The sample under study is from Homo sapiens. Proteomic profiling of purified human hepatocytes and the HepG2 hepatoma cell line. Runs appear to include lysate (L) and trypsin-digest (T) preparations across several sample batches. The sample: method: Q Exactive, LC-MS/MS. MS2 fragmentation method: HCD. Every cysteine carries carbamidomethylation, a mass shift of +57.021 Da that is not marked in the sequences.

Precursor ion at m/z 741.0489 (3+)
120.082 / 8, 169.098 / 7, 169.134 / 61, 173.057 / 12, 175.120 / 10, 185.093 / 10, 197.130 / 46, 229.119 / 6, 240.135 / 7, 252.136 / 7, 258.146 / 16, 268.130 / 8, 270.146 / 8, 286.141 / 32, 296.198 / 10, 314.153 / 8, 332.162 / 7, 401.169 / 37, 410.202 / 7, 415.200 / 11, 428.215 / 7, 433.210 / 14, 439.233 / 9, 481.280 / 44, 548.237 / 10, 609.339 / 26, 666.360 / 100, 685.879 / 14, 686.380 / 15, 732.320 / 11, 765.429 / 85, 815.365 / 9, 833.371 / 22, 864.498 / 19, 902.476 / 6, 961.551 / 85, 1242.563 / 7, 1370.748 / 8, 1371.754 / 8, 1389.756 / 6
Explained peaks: 175.120 (y1 +R); 439.233 (y3 +TY); 609.339 (y5 +GL); 666.360 (y6 +G); 765.429 (y7 +V); 864.498 (y8 +V); 961.551 (y9 +P); 481.280 (y9++); 173.057 (b2 +DG); 286.141 (b3 +L); 401.169 (b4 +D); 732.320 (b7 +PSF); 833.371 (b8 +T); 1370.748 (y14-H2O); 685.879 (y14-H2O++); 902.476 (y18-NH3++); 268.130 (b3-H2O); 815.365 (b8-H2O); 1242.563 (b13-H2O); 258.146 (a3); 169.098 (internal PA); 169.134 (internal PV-CO); 185.093 (internal PS); 197.130 (internal PV); 229.119 (internal LD); 252.136 (internal TPA-H2O); 270.146 (internal TPA); 296.198 (internal PVV); 314.153 (internal PSF-H2O); 332.162 (internal PSF); 428.215 (internal PATGT); 433.210 (internal PSFT); 120.082 (imm(F)); 686.380 (y14-H2O++ isotope); 1371.754 (y14-H2O isotope)
Ranked matches: {"DGLDPSFTPATGTPVVGGLTYR": "99%"}
Elemental formula: C99H153N25O33
Theoretical neutral mass: 2220.1063 Da
Precursor mass error: +8.4 ppm
Bonds covered: 12 of 21
Taxon: Homo sapiens
Measured neutral mass: 2220.125 Da